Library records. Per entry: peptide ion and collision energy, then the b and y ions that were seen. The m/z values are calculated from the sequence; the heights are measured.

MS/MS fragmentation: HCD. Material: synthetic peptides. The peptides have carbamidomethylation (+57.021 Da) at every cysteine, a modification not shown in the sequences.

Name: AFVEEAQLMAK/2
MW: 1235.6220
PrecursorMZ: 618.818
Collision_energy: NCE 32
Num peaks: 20
147.113 85 y1+
218.150 160 y2+
219.113 999 b2+
318.181 154 b3+
349.190 207 y3+
447.224 29 b4+
460.231 8 y8++
462.274 187 y4+
509.766 27 y9++
576.266 13 b5+
583.300 8 y10++
590.333 111 y5+
647.304 15 b6+
661.370 297 y6+
775.362 6 b7+
790.413 543 y7+
888.446 11 b8+
919.455 827 y8+
1018.524 509 y9+
1165.592 7 y10+

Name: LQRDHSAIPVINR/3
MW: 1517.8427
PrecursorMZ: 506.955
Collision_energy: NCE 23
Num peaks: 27
175.119 9 y1+
242.150 13 b2+
289.162 7 y2+
299.687 595 y5++
325.672 45 b5++
356.229 45 y6++
369.188 141 b6++
398.251 2 b3+
402.246 57 y3+
404.707 732 b7++
461.249 944 b8++
503.793 9 y9++
509.775 22 b9++
513.278 12 b4+
559.309 15 b10++
598.367 999 y5+
615.851 4 b11++
639.357 9 y11++
650.337 29 b5+
672.873 2 b12++
703.387 8 y12++
711.451 49 y6+
737.369 5 b6+
782.488 32 y7+
808.406 64 b7+
869.520 14 y8+
921.490 135 b8+

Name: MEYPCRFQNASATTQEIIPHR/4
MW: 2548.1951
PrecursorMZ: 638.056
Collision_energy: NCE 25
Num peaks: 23
175.119 133 y1+
205.119 90 y3++
261.090 757 b2+
261.661 37 y4++
409.231 999 y3+
424.154 168 b3+
446.754 56 y7++
497.277 46 y8++
522.315 276 y4+
547.801 68 y9++
626.836 53 y11++
635.399 266 y5+
649.276 93 b10++
677.006 63 y17+++
692.792 59 b11++
709.357 629 y18+++
719.376 67 y13++
763.711 348 y19+++
778.835 53 b13++
806.725 85 y20+++
856.939 65 y15++
892.500 108 y7+
957.909 97 b16++

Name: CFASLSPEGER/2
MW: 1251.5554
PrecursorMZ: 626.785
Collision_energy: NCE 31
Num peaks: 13
175.119 79 y1+
308.106 420 b2+
361.183 115 y3+
379.143 392 b3+
466.175 75 b4+
490.226 14 y4+
579.260 7 b5+
587.278 379 y5+
674.310 643 y6+
787.394 322 y7+
874.427 719 y8+
945.464 999 y9+
1092.532 81 y10+